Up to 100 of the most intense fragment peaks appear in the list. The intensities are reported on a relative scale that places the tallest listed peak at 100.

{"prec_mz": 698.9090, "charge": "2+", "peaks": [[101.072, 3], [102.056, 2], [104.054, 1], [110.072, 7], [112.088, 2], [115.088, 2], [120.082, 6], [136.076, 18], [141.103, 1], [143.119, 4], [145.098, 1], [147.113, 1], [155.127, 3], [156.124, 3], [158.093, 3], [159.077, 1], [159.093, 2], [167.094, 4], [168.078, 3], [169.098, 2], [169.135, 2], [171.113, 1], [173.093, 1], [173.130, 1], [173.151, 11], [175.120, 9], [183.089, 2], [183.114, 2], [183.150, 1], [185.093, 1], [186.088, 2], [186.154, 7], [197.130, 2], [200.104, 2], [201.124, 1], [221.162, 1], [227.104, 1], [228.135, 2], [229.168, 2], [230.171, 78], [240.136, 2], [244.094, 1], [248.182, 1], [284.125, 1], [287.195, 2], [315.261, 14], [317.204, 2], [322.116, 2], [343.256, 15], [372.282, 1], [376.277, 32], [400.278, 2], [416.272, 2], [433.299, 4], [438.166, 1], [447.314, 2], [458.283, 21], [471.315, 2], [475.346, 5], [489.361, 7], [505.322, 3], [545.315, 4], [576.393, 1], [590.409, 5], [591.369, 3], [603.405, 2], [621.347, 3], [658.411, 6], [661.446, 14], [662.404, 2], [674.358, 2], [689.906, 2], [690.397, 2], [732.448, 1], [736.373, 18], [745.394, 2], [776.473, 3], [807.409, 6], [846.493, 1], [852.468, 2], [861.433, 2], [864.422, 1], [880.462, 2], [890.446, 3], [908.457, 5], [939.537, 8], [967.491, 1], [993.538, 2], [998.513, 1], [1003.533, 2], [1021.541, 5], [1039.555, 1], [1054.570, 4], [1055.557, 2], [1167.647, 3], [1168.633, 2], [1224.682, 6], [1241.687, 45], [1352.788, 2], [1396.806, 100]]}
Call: (tmt)-IDYDATLK(tmt), confident, 99%
Mods: a TMT 6/10/11-plex tag on the N-terminus and a TMT 6/10/11-plex tag on K8
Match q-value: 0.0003
Organism: Cupriavidus necator
Precursor neutral mass: 1395.803 Da
Order taken from the database: none
Peaks accounted for:
y1 376.277
y2 489.361
y3 590.409
y4 661.446
y5 776.473
y6 939.537
y7 1054.570
b1 343.256
b2 458.283
b3 621.347
b4 736.373
b5 807.409
b6 908.457
b7 1021.541
b6-H2O 890.446
b7-H2O 1003.533
a1 315.261
a6 880.462
p-H2O 2+ 689.906
p-NH3 2+ 690.397
p 1396.806
imm Y 136.076
tag ion 230.171

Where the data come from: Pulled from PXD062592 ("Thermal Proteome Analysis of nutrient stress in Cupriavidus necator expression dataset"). In terms of species, the sample is from Cupriavidus necator H16. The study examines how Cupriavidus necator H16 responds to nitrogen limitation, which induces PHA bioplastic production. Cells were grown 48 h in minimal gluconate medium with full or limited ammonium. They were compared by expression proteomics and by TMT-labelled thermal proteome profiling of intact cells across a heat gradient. Recorded for this sample: strain: H16; material: cells. Peptides were produced with trypsin as the protease. Instrument: Q Exactive. These are deconvoluted peaks, so an ion of higher charge, the precursor included, can appear at its 1+ m/z.